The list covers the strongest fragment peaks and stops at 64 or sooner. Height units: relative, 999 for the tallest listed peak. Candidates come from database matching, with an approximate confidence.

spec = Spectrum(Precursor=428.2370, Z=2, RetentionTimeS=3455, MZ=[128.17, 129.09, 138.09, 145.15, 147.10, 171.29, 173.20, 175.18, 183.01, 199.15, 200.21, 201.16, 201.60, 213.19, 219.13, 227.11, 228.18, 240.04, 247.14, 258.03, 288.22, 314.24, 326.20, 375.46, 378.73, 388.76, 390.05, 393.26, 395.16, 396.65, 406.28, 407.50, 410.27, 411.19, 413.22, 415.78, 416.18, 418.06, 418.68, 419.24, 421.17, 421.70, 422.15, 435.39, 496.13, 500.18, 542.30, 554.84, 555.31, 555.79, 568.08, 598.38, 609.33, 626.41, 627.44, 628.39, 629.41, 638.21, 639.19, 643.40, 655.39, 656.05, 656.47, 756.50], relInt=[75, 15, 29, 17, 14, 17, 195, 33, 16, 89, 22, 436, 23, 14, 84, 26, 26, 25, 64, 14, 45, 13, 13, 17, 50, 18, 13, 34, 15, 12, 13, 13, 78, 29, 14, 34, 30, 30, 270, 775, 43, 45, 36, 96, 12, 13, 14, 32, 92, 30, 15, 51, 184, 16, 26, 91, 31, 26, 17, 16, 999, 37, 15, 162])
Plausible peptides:
  VTGYFIR | confident
Formula: C41H62N10O10
Monoisotopic mass: 854.4650 Da
Mass error: -6.5 ppm
Matched intensity: 60%
Bond coverage: 6 of 6
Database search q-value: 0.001
Source protein: Dimethylaniline monooxygenase (AB1Y20_015037, A0AB34JVX5)
Species: Prymnesium parvum
Neutral mass: 854.459 Da
Ion assignments: y5 (655.39), prec-H2O²⁺ (419.24), b2 (201.16), a2 (173.20), y6 (756.50), y3 (435.39), y4 (598.38), y6²⁺ (378.73), y2 (288.22), b4 (421.17), a4 (393.26), y1 (175.18)

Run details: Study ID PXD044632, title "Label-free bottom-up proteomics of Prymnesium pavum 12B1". The specimen is from Prymnesium parvum. The sample: strain: 12B1; material: lyophilized cell pellet; extract: tryptic peptides (urea/SDS lysate). The peptides come from proteins digested with trypsin. Fragmentation: CID; instrument: Orbitrap Fusion. Expect fragment mass errors of up to 0.5 m/z.